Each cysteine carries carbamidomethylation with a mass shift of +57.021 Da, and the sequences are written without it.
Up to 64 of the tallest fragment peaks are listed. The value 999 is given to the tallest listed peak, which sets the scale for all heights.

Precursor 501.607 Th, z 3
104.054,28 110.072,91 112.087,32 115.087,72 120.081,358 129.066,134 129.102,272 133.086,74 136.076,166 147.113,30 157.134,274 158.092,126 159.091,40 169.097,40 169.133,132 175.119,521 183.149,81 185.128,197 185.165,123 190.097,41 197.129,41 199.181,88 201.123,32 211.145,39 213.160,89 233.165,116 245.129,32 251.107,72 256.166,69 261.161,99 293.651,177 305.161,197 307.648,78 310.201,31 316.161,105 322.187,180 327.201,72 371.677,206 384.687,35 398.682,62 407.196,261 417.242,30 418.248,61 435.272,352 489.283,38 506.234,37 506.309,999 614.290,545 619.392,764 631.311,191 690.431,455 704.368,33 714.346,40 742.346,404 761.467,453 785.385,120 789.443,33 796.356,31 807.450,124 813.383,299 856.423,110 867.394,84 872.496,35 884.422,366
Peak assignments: 175.119 y1 +R, 322.187 y2 +F, 435.272 y3 +L, 506.309 y4 +A, 619.392 y5 +I, 310.201 y5 2+, 690.431 y6 +A, 761.467 y7 +A, 251.107 b4 2+, 614.290 b5 +L, 307.648 b5 2+, 742.346 b6 +Q, 371.677 b6 2+, 813.383 b7 +A, 407.196 b7 2+, 884.422 b8 +A, 158.092 y1-NH3, 305.161 y2-NH3, 418.248 y3-NH3, 489.283 y4-NH3, 872.496 y8-NH3, 796.356 b7-NH3, 398.682 b7-NH3 2+, 867.394 b8-NH3, 785.385 a7, 856.423 a8, 157.134 internal-AI-CO, 185.128 internal-AI, 233.165 internal-LF-CO, 256.166 internal-AAI, 261.161 internal-LF, 327.201 internal-AAIA, 112.087 R-NH3 immonium, 120.081 F immonium
Peptide call: NRDDLQAAIALFR (99%)
Molecular formula: C65H107N21O20 | Backbone bonds with an ion: 9 of 12 | Protein: Nucleotide-binding protein MXAN_1478 (MXAN_1478, Q1DC88) | Residues: 136-148 | Protein's organism: Myxococcus xanthus | Precursor neutral mass: 1501.799 Da | Order not fixed by the main ion series: N1-D4

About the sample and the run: The sample was prepared from Myxococcus xanthus DK 1622. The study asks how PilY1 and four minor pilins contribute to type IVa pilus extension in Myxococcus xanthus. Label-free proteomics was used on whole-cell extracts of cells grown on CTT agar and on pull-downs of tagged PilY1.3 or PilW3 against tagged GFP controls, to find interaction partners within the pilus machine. Sample conditions: strain: DK1622 derivative. Enzymatic digestion was performed using trypsin. MS used: Q Exactive.